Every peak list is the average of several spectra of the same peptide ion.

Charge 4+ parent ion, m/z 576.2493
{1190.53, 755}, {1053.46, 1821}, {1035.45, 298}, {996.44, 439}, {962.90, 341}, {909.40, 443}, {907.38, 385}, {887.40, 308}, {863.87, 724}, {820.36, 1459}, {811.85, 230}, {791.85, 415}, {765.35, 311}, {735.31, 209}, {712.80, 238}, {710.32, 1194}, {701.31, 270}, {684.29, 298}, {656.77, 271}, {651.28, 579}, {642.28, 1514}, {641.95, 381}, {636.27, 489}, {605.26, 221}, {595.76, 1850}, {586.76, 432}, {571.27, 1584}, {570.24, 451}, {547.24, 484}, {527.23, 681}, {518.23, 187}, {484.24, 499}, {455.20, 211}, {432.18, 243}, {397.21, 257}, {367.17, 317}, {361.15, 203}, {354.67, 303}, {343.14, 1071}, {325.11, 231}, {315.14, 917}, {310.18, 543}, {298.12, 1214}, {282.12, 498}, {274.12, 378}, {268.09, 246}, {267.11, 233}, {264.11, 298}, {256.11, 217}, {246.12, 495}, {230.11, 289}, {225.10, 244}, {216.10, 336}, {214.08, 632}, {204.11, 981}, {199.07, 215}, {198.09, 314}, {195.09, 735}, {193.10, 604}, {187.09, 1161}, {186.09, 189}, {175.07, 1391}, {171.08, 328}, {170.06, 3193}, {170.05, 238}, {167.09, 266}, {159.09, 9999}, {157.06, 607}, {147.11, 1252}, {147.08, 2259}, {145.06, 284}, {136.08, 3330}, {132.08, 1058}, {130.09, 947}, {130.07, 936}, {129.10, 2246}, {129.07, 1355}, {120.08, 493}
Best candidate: SSWQSSGYTQHGSGSGHSSSYK
Estimated confidence: 99%
Next best: nothing close
PTMs: none
Calculated monoisotopic mass: 2300.9683 Da
Backbone bonds with an ion: 18 of 21
Order not fixed by the main ion series: T9-Q10, G14-S15
Annotation:
147.11	y1
310.18	y2
397.21	y3
484.24	y4
571.27	y5
354.67	y6(2+)
765.35	y7
909.40	y9
455.20	y9(2+)
996.44	y10
1053.46	y11
527.23	y11(2+)
1190.53	y12
595.76	y12(2+)
710.32	y14(2+)
791.85	y15(2+)
820.36	y16(2+)
547.24	y16(3+)
863.87	y17(2+)
907.38	y18(2+)
605.26	y18(3+)
175.07	b2
361.15	b3
129.10	y1-H2O
130.09	y1-NH3
1035.45	y11-H2O
518.23	y11-H2O(2+)
586.76	y12-H2O(2+)
651.28	y13-NH3(2+)
701.31	y14-H2O(2+)
811.85	y16-NH3(2+)
962.90	y19-NH3(2+)
157.06	b2-H2O
343.14	b3-H2O
147.08	a2
145.06	internal SG
167.09	internal HG-CO
195.09	internal HG
198.09	internal QS-H2O
216.10	internal QS
225.10	internal HS
230.11	internal TQ
246.12	internal SW-CO
256.11	internal SW-H2O
264.11	internal HGS-H2O
274.12	internal SW
282.12	internal HGS
315.14	internal WQ
136.08	Y immonium
159.09	W immonium

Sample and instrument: The biological material was derived from Homo sapiens. MS/MS fragmentation: HCD.